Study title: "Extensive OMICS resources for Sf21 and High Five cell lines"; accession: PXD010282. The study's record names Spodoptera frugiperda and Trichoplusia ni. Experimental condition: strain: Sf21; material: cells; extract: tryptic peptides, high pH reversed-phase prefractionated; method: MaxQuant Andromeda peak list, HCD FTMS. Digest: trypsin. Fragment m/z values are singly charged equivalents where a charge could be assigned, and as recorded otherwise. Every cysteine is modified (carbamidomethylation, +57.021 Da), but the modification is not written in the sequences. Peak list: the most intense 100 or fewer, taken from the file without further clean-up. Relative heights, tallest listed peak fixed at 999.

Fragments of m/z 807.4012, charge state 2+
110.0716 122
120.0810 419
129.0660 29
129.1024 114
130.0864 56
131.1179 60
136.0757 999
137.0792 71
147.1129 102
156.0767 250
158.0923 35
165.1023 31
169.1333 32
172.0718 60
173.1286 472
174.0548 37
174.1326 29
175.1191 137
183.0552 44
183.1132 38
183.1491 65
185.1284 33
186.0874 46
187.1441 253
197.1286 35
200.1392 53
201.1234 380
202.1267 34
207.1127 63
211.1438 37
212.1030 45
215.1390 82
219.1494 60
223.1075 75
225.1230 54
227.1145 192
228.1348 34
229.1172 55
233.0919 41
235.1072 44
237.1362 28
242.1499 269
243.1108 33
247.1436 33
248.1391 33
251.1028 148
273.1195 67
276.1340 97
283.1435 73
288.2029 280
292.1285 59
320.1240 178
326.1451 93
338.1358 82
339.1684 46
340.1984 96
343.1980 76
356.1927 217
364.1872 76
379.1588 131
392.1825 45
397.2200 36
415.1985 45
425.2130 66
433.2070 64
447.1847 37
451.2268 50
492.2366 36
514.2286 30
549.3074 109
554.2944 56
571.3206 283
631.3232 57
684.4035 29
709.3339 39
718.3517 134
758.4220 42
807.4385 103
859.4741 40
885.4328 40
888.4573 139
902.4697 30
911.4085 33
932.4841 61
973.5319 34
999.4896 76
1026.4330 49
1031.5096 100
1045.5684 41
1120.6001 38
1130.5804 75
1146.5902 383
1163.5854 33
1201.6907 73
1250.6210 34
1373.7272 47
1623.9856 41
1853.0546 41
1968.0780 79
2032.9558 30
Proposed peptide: SIYSFQGISYQIAH, 99%
Mods: none
Elemental formula: C75H108N18O22
Monoisotopic mass: 1612.7886 Da
Error: -0.4 ppm
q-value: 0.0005
Source protein: Short/branched chain specific acyl-CoA dehydrogenase, mitochondrial (LOC118276297, A0A2H1WIL0)
Protein positions: 309-322
Precursor neutral mass: 1612.788 Da
Termini: one end was not made by the enzyme
Stretches of unproven order: S1-I2, F5-Q6, G7-I8, Y10-Q11
Peak annotations: imm(H) (110.0716), imm(F) (120.0810), imm(Y) (136.0757), imm(Y) M+1 (137.0792), y(1) (156.0767), a(2) (173.1286), a(2) M+1 (174.1326), b(2)-H2O (183.1132), b(2) (201.1234), b(2) M+1 (202.1267), y(2) (227.1145), y(3) (340.1984), b(3) (364.1872), internal-SYQ (379.1588), b(4)-H2O (433.2070), y(5) (631.3232), y(6) (718.3517), y(8) (888.4573), y(9)-NH3 (999.4896), y(10) (1163.5854), y(11) (1250.6210)